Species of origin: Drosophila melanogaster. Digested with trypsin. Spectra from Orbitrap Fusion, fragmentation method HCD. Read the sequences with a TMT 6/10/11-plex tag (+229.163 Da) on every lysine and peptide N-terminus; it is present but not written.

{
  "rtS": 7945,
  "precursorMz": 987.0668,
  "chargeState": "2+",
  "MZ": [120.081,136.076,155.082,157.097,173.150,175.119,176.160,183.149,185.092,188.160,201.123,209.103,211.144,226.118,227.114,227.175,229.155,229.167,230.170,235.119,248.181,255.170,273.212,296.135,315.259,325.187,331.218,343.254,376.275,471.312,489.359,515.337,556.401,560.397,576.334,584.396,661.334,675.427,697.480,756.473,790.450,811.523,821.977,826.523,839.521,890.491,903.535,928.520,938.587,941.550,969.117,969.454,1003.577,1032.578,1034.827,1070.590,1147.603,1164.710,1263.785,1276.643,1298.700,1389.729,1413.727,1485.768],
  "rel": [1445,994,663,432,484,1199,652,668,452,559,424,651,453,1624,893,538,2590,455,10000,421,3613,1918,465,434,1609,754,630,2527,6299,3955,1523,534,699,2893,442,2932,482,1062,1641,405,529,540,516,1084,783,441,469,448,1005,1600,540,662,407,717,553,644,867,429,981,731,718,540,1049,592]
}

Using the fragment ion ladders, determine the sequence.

The precursor ion (m/z 987.0668, charge 2+) has a neutral mass of 1972.119 Da.

y ladder, read from the C-terminal end, beginning with water plus a proton (19.018):
y1 376.275: +357.257 = K(+229.16)
y2 489.359: +113.084 = L/I
y3 560.397: +71.038 = A
y4 675.427: +115.030 = D
y5 790.450: +115.023 = D
y6 903.535: +113.085 = L/I
y7 1032.578: +129.043 = E
y8 1147.603: +115.025 = D
y9 1276.643: +129.040 = E
y10 1389.729: +113.086 = L/I
From the last y ion to the whole peptide (MH+): 583.40 = a gap of unknown composition

From the N-terminus, the b series, with one proton (1.007) as its origin:
b1 343.254: +342.247 = L/I with the terminal +229.16
b2 471.312: +128.058 = Q
b3 584.396: +113.084 = L/I
b4 697.480: +113.084 = L/I
b5 826.523: +129.043 = E
b6 941.550: +115.027 = D
b7 1070.590: +129.040 = E
b9 1298.700: +228.110 = tentatively D + L/I, or E + V, or M + P, order unknown
b10 1413.727: +115.027 = D
From the end of the b ladder to the whole peptide (MH+, less water): 541.39 = a gap of unknown composition

Peptide: LQLIEDELDDAIK | calculated mass: 1972.113 Da. The mass differences alone cannot distinguish L from I.

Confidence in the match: 99%
Assignments: [(230.170, "whole tag"), (376.275, "y1"), (471.312, "b2"), (584.396, "b3"), (560.397, "y3"), (343.254, "b1"), (697.480, "b4"), (315.259, "a1"), (941.550, "b6"), (489.359, "y2"), (826.523, "b5"), (675.427, "y4"), (1413.727, "b10"), (1147.603, "y8"), (1276.643, "y9"), (1298.700, "b9"), (1032.578, "y7"), (556.401, "a3"), (1070.590, "b7"), (1389.729, "y10"), (227.175, "internal-LI"), (790.450, "y5"), (903.535, "y6")]